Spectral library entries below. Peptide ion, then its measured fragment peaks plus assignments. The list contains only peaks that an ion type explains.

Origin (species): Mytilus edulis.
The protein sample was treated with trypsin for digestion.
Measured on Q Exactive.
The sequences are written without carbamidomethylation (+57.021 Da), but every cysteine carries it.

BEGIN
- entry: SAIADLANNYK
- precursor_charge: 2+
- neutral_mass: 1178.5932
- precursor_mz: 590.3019
m/z  rel_int  Annotation
84.081  217  K-NH3 immonium
86.096  1000  L/I immonium
87.055  42  N immonium
88.039  23  D immonium
129.102  202  y1-H2O
130.086  74  y1-NH3
131.081  151  a2
136.075  203  Y immonium
141.066  21  b2-H2O
147.113  97  y1
157.133  86  internal AI-CO
159.076  300  b2
185.128  58  internal AI
186.087  19  internal AN
187.070  80  internal AD
272.159  132  b3
300.156  82  internal IAD
310.174  60  y2
407.191  20  y3-NH3
424.218  73  y3
521.231  37  y4-NH3
538.260  86  y4
609.296  123  y5
722.383  142  y6
820.379  18  y7-NH3
837.406  166  y7
908.444  265  y8
END
Assignment confidence: 0.99

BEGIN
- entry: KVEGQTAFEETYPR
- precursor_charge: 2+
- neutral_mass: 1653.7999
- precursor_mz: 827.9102
m/z  rel_int  Annotation
120.080  40  F immonium
136.075  81  Y immonium
175.118  52  y1
272.170  100  y2
357.215  90  b3
536.279  219  y4
665.317  87  y5
776.354  63  y6-H2O
794.368  87  y6
941.427  489  y7
1012.473  355  y8
1113.527  546  y9
1298.596  676  y11
1409.626  85  y12-H2O
1410.610  94  y12-NH3
1427.634  1000  y12
1526.719  282  y13
END
Assignment confidence: 0.99

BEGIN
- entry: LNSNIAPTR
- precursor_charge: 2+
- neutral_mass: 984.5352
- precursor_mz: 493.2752
m/z  rel_int  Annotation
70.065  391  P immonium
74.060  64  T immonium
86.097  1000  L/I immonium
87.055  95  N immonium
175.118  209  y1
200.139  130  a2
202.081  131  internal NS
211.107  125  b2-NH3
228.134  232  b2
315.164  60  b3
356.191  148  y3-NH3
373.219  340  y3
412.183  65  b4-NH3
427.228  62  y4-NH3
444.255  599  y4
484.270  96  prec-H2O++
557.339  225  y5
671.380  197  y6
758.412  521  y7
855.427  56  y8-NH3
872.452  104  y8
END
Assignment confidence: 0.99